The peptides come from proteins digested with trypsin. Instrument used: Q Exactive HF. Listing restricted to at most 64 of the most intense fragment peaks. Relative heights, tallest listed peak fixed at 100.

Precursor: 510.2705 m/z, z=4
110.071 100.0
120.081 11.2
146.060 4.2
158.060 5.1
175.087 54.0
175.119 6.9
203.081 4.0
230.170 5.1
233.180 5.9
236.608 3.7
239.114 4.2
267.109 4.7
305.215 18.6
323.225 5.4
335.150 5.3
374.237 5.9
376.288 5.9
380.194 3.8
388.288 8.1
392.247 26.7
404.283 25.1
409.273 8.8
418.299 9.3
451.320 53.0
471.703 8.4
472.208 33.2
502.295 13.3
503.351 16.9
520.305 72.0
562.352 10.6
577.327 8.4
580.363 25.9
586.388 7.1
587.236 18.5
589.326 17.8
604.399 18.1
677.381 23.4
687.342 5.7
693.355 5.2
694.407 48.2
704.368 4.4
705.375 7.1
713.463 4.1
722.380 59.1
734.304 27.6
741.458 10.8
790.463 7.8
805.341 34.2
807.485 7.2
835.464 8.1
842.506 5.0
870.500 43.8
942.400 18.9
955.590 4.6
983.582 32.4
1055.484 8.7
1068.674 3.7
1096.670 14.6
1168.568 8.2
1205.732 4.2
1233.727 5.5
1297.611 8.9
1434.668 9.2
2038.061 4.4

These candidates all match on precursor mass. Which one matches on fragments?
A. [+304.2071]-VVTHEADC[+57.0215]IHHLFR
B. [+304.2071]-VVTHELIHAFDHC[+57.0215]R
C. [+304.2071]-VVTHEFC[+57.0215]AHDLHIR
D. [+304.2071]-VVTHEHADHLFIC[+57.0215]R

Candidate B.

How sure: 99%
Labelled peaks: 175.119: y_1; 335.150: y_2; 472.208: y_3; 236.608: y_3++; 587.236: y_4; 734.304: y_5; 805.341: y_6; 942.400: y_7; 471.703: y_7++; 1055.484: y_8; 1168.568: y_9; 1297.611: y_10; 1434.668: y_11; 404.283: b_1; 503.351: b_2; 604.399: b_3; 741.458: b_4; 870.500: b_5; 983.582: b_6; 1096.670: b_7; 1233.727: b_8; 586.388: b_3-H2O; 376.288: a_1; 713.463: a_4; 842.506: a_5; 955.590: a_6; 1068.674: a_7; 1205.732: a_8; 2038.061: parent; 239.114: internal TH; 267.109: internal HE; 380.194: internal HEL; 110.071: H immonium; 120.081: F immonium; 305.215: tag ion